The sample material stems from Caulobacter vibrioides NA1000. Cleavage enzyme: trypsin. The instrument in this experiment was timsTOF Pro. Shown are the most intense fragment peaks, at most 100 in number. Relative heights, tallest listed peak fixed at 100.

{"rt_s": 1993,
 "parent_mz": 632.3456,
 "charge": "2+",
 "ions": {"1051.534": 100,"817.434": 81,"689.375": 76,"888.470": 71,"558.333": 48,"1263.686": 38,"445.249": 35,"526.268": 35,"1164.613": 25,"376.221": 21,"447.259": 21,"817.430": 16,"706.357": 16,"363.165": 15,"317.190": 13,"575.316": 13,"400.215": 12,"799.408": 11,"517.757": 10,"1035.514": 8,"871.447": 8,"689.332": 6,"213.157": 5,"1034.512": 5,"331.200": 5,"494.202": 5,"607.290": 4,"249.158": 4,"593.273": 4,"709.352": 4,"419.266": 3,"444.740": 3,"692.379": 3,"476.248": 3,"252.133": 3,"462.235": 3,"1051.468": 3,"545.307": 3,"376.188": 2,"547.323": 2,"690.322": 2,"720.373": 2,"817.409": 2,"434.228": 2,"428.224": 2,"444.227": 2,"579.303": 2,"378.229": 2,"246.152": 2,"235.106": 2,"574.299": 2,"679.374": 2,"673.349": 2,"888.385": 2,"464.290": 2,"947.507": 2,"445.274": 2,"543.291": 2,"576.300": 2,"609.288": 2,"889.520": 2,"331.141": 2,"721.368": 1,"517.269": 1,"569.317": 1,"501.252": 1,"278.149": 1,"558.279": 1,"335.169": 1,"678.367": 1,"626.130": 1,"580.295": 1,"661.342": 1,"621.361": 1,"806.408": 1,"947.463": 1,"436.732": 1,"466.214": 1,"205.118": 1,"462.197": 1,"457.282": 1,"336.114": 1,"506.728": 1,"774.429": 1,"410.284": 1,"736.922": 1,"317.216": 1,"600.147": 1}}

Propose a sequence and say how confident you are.
VIYAQMIQAAR
How sure: confident

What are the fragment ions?
1051.534: y(9); 817.434: y(7); 689.375: y(6); 888.470: y(8); 558.333: y(5); 1263.686: precursor; 445.249: y(4); 526.268: y(9)(2+); 1164.613: y(10); 376.221: b(3); 447.259: b(4); 706.357: b(6); 363.165: int. YAQ; 317.190: y(3); 575.316: b(5); 517.757: y(9)-NH3(2+); 871.447: y(8)-NH3; 689.332: b(6)-NH3; 213.157: b(2); 1034.512: y(9)-NH3; 494.202: int. YAQM; 419.266: a(4); 444.740: y(8)(2+); 476.248: int. IYAQ; 547.323: a(5); 428.224: y(4)-NH3; 444.227: int. AQMI; 246.152: y(2); 235.106: int. YA; 574.299: y(10)-NH3(2+); 947.507: b(8); 331.141: int. AQM